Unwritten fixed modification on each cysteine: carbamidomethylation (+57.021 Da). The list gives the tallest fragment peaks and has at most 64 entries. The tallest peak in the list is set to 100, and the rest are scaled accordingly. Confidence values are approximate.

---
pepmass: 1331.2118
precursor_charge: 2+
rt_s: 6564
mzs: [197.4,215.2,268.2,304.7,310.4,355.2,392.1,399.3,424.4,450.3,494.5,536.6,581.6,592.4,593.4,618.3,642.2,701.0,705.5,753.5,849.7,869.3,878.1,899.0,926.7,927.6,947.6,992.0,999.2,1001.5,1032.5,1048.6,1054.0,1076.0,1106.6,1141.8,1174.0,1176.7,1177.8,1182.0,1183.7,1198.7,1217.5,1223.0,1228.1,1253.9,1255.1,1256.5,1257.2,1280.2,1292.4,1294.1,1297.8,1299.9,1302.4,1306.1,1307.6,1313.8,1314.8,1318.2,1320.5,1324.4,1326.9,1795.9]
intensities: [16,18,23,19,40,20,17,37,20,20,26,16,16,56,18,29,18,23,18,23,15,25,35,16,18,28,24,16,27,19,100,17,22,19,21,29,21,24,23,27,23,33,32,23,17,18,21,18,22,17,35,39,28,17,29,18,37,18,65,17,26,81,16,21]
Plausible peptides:
1) ITIIASPGIGTFGTWAEQLIAESTGK: 90%
Elemental formula: C121H193N29O38; Bond coverage: 6 of 25; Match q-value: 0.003; From protein: Transaldolase (tal, B7KTB0); Protein's organism: Methylorubrum extorquens
Identified fragments: 215.2 [b2] | 310.4 [b3-H2O] | 392.1 [y4] | 494.5 [b5-H2O] | 592.4 [y6] | 593.4 [y6 M+1] | 705.5 [y7] | 753.5 [b8] | 1795.9 [y17]

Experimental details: Species sampled: Methylorubrum extorquens PA1. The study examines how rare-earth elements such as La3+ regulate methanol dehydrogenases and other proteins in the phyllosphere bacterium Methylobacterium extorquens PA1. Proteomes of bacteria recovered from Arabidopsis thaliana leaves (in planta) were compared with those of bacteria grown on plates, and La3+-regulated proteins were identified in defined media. Experimental condition: strain: PA1; material: bacterial cells; setting: in planta (Arabidopsis thaliana phyllosphere). The protein sample was treated with trypsin for digestion. Which instrument and fragmentation? Orbitrap Fusion and HCD. Fragments were measured at unit resolution, so match them within 0.5 m/z.